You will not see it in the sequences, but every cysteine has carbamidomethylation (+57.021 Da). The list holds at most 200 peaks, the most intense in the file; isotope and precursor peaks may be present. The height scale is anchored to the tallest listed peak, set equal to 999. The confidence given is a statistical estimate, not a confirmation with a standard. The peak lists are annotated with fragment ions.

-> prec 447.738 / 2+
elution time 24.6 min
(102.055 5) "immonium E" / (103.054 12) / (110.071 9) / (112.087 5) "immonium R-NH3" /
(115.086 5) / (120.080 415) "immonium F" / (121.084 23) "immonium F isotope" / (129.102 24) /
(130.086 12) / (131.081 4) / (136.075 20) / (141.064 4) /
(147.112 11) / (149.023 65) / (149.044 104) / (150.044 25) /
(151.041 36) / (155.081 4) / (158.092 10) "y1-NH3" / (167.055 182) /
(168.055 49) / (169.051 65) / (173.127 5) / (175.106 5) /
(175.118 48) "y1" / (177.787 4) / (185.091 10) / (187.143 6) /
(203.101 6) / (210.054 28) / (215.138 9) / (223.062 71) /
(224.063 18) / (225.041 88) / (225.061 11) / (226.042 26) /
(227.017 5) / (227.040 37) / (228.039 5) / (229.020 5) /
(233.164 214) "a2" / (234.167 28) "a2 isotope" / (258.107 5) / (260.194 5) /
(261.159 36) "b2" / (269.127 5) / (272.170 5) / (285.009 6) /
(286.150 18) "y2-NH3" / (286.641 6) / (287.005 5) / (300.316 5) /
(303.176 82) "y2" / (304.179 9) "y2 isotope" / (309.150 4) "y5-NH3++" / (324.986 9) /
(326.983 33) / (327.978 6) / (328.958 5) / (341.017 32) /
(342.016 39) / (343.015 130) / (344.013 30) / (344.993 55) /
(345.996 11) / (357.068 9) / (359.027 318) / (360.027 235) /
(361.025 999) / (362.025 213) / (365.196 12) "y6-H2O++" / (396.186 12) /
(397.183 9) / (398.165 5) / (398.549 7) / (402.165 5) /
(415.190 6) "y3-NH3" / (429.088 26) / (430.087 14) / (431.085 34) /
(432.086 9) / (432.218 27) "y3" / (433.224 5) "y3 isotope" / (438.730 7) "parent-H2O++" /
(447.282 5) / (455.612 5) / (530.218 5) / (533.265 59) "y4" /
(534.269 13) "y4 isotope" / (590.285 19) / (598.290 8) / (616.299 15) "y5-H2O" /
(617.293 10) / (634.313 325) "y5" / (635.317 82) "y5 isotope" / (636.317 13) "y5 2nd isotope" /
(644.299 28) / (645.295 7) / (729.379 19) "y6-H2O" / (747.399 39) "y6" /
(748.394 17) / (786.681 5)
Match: FLTTEQR
Confidence in the match: 99%
Modified residues: none; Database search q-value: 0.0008; Precursor neutral mass: 893.461 Da; Residues whose order the peaks leave open: none

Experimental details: Digest: trypsin. Instrument: Q Exactive HF-X.